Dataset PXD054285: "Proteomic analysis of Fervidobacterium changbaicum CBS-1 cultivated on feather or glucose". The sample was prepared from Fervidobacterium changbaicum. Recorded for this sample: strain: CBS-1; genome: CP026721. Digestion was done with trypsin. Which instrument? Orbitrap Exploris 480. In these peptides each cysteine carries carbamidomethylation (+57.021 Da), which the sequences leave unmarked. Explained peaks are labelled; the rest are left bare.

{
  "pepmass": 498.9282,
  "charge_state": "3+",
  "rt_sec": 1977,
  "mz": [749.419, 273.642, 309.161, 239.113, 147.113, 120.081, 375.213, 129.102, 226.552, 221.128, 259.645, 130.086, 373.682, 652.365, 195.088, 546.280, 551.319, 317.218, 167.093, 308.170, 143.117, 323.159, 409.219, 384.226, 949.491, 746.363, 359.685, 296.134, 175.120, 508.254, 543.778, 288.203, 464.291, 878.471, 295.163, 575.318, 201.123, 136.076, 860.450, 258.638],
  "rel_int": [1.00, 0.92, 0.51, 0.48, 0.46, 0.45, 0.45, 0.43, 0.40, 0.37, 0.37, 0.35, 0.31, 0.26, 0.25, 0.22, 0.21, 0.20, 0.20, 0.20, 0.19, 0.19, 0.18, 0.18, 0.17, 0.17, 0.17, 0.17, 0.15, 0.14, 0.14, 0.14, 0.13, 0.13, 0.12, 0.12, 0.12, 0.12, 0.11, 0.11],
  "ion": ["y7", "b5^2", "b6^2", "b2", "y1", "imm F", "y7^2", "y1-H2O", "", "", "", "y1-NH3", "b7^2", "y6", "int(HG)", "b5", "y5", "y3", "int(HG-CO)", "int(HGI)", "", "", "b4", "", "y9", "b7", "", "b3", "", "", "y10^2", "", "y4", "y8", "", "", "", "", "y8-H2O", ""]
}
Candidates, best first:
1. THGIHAEPTSFGLK (prob. 0.99)
Formula: C67H103N19O20; Calculated monoisotopic mass: 1493.7627 Da; Error: +0.1 ppm; Matched intensity: 74%; Bond coverage: 11 of 13; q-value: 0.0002; Protein's organism: Fervidobacterium changbaicum; Measured neutral mass: 1493.763 Da; Residues whose order the peaks leave open: T1-H2, G12-L13